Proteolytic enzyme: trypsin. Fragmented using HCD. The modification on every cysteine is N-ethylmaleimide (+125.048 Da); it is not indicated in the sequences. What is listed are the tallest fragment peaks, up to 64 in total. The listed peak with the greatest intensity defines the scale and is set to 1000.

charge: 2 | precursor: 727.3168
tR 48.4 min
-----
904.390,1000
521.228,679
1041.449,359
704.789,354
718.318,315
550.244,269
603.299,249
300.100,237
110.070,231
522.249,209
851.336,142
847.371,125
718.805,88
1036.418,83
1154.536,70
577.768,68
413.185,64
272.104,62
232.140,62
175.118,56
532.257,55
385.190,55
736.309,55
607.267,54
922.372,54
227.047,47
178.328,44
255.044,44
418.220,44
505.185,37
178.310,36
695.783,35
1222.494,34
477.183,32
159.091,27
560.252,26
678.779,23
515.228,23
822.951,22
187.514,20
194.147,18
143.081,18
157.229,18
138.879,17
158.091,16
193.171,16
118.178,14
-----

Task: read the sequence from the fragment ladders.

Since the precursor at m/z 727.3168 has charge 2+, its neutral mass is 1452.619 Da.

y series, reading in from the C-terminus, initial value water plus a proton (19.018):
y1 175.118: +156.100 = R
y2 232.140: +57.022 = G
y3 418.220: +186.080 = W
y4 532.257: +114.037 = N
y5 603.299: +71.042 = A
y6 718.318: +115.019 = D
y7 847.371: +129.053 = E
y8 904.390: +57.019 = G
y9 1041.449: +137.059 = H
y10 1154.536: +113.087 = L/I
Whole peptide (MH+) minus the last y ion: 299.09 = tentatively A + C(+125.05), order unknown

For the b series, read from the N-terminus and start from a proton (1.007):
b2 300.100: +299.093 = tentatively A + C(+125.05), order unknown
b3 413.185: +113.085 = L/I
b4 550.244: +137.059 = H
b5 607.267: +57.023 = G
b6 736.309: +129.042 = E
b7 851.336: +115.027 = D
b8 922.372: +71.036 = A
b9 1036.418: +114.046 = N
b10 1222.494: +186.076 = W
From the final b ion to the whole peptide (MH+ minus water): 213.12 = tentatively G + R, or N + V, order unknown

Result: [299.093]LHGEDANWGR, incomplete where a mass is shown. L is written for L/I.

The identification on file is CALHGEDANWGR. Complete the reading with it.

C[+125.0477]A weighs 299.094, for the gap of 299.093.
Its calculated mass is 1452.620 Da, and the precursor gives 1452.619.

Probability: 99%
Peak annotations: 110.070 is imm H | 158.091 is y1-NH3+ | 159.091 is imm W | 175.118 is y1+ | 232.140 is y2+ | 272.104 is a2+ | 300.100 is b2+ | 385.190 is a3+ | 413.185 is b3+ | 418.220 is y3+ | 521.228 is y9++ | 522.249 is a4+ | 532.257 is y4+ | 550.244 is b4+ | 577.768 is y10++ | 603.299 is y5+ | 607.267 is b5+ | 718.318 is y6+ | 718.805 is parent-NH3++ | 736.309 is b6+ | 847.371 is y7+ | 851.336 is b7+ | 904.390 is y8+ | 922.372 is b8+ | 1036.418 is b9+ | 1041.449 is y9+ | 1154.536 is y10+ | 1222.494 is b10+